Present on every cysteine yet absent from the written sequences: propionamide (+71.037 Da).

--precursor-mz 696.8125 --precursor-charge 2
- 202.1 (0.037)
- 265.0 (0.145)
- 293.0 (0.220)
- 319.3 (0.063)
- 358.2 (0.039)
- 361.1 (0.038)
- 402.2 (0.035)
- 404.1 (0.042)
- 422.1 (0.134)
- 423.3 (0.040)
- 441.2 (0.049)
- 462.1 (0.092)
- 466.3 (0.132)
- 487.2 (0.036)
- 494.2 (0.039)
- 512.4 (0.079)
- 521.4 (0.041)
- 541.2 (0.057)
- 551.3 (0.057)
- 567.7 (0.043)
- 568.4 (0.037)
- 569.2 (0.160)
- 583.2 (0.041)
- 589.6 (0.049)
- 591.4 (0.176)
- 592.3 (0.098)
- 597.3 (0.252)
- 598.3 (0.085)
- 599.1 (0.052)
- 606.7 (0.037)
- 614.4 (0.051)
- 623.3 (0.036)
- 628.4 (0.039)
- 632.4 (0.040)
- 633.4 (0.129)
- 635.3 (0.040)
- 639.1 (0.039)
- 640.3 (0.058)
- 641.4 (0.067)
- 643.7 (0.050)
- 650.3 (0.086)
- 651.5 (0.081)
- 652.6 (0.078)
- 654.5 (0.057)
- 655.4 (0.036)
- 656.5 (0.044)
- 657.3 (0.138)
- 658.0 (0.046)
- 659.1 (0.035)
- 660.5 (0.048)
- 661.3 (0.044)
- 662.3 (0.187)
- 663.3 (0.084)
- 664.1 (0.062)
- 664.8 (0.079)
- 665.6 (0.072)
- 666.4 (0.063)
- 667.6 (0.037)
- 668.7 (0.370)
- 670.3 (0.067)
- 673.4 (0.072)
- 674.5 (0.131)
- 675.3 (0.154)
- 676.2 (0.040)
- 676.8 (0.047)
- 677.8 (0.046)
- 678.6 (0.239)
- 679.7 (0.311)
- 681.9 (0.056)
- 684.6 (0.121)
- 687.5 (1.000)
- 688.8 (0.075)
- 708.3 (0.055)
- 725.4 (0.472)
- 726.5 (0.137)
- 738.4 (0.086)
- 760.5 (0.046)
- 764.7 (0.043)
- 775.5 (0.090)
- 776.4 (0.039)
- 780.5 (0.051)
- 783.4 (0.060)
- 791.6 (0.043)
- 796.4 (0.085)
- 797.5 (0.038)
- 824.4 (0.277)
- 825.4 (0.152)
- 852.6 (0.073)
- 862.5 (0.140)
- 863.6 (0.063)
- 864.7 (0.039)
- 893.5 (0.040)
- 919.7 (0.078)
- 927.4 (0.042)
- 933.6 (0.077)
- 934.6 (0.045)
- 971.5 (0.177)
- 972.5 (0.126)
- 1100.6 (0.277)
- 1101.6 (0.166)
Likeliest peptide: YEEFVQMM[+15.9949]TAK (confidence 98%)
Formula: C61H93N13O20S2
Mass error: +0.2 ppm
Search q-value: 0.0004
Observed mass: 1391.610 Da
Interpreted peaks:
265.0 → a2
293.0 → b2
319.3 → y3
404.1 → b3-H2O
422.1 → b3
423.3 → b3 M+1
466.3 → y4
541.2 → a4
569.2 → b4
597.3 → y5
598.3 → y5 M+1
640.3 → a5
650.3 → b5-H2O
687.5 → precursor-H2O^2
708.3 → y6-NH3
725.4 → y6
726.5 → y6 M+1
796.4 → b6
797.5 → b6 M+1
824.4 → y7
825.4 → y7 M+1
927.4 → b7
971.5 → y8
972.5 → y8 M+1
1100.6 → y9
1101.6 → y9 M+1

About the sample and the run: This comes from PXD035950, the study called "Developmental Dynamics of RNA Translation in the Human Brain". Sample organism: Homo sapiens. Conditions of this sample: material: neurons. Proteins were cut into peptides with trypsin. Mass spectrometer LTQ Orbitrap Velos, fragmentation CID. Low-resolution MS/MS; allow 0.5 m/z on fragment masses.